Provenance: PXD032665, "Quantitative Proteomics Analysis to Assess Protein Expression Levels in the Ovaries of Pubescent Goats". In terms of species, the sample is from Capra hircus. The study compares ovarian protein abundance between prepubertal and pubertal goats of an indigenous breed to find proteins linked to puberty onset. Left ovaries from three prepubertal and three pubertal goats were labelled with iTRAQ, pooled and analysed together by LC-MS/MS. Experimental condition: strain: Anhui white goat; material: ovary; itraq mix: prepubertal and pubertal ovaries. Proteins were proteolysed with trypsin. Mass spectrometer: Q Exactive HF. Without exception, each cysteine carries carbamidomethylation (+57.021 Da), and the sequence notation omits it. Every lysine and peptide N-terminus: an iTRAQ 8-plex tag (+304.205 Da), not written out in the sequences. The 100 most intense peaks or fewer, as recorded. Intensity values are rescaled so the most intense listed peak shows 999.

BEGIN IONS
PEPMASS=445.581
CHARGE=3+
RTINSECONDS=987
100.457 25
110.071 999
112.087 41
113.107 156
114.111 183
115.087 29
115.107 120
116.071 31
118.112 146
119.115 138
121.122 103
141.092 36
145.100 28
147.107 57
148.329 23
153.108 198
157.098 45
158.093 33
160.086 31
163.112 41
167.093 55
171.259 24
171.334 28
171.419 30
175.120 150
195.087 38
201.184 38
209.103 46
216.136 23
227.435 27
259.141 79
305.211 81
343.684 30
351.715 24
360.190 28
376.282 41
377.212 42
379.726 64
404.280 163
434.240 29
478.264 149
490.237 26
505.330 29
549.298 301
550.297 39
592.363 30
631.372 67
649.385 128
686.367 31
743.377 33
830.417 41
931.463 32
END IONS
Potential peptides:
1. VTSGHATTTR, very high
Mods: only the fixed ones
Chemical formula: C48[13C]7H95N18[15N]O19
Calculated monoisotopic mass: 1333.7257 Da
Share of listed intensity explained: 80%
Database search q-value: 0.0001
Residues the ladder does not order: none
Fragment assignments: 110.071 Imm-H, 112.087 Imm-R-NH3, 113.107 reporter ion, 114.111 reporter ion, 115.107 reporter ion, 118.112 reporter ion, 119.115 reporter ion, 121.122 reporter ion, 158.093 y1-NH3, 167.093 internal GH-CO, 175.120 y1, 195.087 internal GH, 209.103 internal HA, 259.141 y2-NH3, 305.211 tag ion, 343.684 y6²⁺, 360.190 y3-NH3, 377.212 y3, 404.280 b1, 478.264 y4, 505.330 b2, 549.298 y5, 550.297 y5 isotope, 592.363 b3, 631.372 b4-H2O, 649.385 b4, 686.367 y6, 743.377 y7, 830.417 y8, 931.463 y9